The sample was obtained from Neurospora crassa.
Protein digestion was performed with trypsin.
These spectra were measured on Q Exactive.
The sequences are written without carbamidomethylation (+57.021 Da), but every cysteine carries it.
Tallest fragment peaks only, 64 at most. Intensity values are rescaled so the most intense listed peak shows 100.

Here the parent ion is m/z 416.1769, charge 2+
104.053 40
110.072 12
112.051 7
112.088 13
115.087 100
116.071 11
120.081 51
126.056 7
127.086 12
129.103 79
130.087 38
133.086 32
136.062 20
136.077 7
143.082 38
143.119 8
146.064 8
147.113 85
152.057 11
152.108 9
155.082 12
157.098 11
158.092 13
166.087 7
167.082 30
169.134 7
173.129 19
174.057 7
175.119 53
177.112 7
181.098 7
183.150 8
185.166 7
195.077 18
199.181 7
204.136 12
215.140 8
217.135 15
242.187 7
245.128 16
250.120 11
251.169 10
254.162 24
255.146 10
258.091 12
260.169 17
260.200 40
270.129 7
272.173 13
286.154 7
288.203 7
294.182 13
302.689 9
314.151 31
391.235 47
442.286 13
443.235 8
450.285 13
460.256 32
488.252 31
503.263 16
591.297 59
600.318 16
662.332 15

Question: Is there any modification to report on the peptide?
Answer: Yes. On the peptide: phosphorylation on S4.

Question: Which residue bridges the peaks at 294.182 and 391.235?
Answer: Observed difference: 97.053. Matching residue: proline (P). Residue mass: 97.053.

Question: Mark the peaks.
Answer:
147.113  y1
294.182  y2
391.235  y3
143.082  b2
129.103  y1-H2O
130.087  y1-NH3
460.256  y4-H3PO4
591.297  y5-H3PO4
662.332  y6-H3PO4
115.087  a2
104.053  imm(M)
120.081  imm(F)

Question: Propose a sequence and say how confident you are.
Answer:
* AAMS(ph)PFK (0.99)

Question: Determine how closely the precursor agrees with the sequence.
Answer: Theory gives m/z 416.1772; the error is then -0.6 ppm.

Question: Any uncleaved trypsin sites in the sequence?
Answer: No site was missed.

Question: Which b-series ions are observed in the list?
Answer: b2.